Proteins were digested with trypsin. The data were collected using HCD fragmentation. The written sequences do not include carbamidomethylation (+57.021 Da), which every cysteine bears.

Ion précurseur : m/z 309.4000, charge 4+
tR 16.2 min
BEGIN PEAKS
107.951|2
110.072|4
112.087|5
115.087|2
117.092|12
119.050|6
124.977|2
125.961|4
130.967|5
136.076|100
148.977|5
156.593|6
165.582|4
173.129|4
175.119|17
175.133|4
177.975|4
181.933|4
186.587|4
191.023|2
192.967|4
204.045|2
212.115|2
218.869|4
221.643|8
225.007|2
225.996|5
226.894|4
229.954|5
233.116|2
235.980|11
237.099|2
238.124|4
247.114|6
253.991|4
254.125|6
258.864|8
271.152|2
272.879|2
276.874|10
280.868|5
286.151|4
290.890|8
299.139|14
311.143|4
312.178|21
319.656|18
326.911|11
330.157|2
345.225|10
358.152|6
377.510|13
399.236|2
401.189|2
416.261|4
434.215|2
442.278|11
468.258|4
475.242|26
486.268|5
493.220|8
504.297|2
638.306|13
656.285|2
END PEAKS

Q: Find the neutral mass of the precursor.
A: The expression (m/z − 1.00728) × 4 evaluates to 1233.571 Da.

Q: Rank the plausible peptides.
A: NRYYYYHR (confidence 99%)

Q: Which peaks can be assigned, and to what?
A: y1 = 175.119, y2 = 312.178, y2++ = 156.593, y3 = 475.242, y3++ = 238.124, y4 = 638.306, y4++ = 319.656, y5++ = 401.189, b2 = 271.152, b3 = 434.215, b4++ = 299.139, y4-NH3++ = 311.143, b2-NH3 = 254.125, imm. H = 110.072, imm. R-NH3 = 112.087, imm. Y = 136.076

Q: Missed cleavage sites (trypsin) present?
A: missed=1; after R2.

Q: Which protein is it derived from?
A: NADH dehydrogenase [ubiquinone] 1 beta subcomplex subunit 10 (NDUFB10, O96000), residues 53 to 60.

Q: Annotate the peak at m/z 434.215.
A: The peak at m/z 434.215 is b3: the first 3 residues (NRY), charge 1+.